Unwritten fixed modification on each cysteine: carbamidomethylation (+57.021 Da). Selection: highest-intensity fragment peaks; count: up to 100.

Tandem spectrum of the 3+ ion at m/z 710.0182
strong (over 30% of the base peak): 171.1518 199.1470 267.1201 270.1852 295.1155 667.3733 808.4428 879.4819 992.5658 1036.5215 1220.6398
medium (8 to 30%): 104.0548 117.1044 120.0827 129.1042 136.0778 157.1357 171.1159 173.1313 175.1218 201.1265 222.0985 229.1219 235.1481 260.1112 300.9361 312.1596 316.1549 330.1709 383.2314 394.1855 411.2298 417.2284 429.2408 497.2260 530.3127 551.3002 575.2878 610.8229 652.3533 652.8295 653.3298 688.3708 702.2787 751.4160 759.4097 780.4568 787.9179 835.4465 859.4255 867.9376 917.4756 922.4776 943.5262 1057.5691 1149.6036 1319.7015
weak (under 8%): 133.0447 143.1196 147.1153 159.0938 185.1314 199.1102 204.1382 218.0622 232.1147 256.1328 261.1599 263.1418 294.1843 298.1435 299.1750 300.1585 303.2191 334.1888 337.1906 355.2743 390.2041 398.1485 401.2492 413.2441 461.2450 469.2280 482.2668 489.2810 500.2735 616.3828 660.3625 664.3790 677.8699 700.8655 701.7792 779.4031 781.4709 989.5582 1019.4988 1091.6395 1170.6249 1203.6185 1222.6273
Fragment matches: 104.0548 -> immonium M, 133.0447 -> immonium C(cam), 136.0778 -> immonium Y, 175.1218 -> y1, 256.1328 -> internal GPT, 267.1201 -> a2, 295.1155 -> b2, 334.1888 -> y6++, 394.1855 -> b3, 417.2284 -> y4, 530.3127 -> y5, 610.8229 -> y10++, 660.3625 -> y11++, 667.3733 -> y6, 759.4097 -> y13++, 779.4031 -> y14-NH3++, 780.4568 -> y7, 787.9179 -> y14++, 859.4255 -> y15-NH3++, 867.9376 -> y15++, 917.4756 -> y16++, 943.5262 -> y8, 1057.5691 -> y9, 1203.6185 -> y10-NH3, 1220.6398 -> y10, 1319.7015 -> y11
Best hit: MYVCGPTVYNYIHIGNAR (99%)
Modified residues: only the fixed ones; Formula: C95H142N26O26S2; Mass error: +14.0 ppm; Matched intensity: 40%; Backbone bonds with an ion: 13 of 17; Measured neutral mass: 2127.033 Da; Residues whose order the peaks leave open: M1-Y2, P6-T7, G15-A17
Likely interfering peptide: VVALNSFLNANEK (2+), giving 147.1153 -> y1, 199.1470 -> b2, 270.1852 -> b3, 390.2041 -> y3, 461.2450 -> y4, 575.2878 -> y5, 688.3708 -> y6, 835.4465 -> y7, 922.4776 -> y8, 1036.5215 -> y9, 1149.6036 -> y10

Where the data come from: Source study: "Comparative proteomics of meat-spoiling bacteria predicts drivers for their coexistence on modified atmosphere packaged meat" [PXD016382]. The protein sample was treated with trypsin for digestion. For these measurements the instrument was Q Exactive HF-X and fragmentation was done by HCD.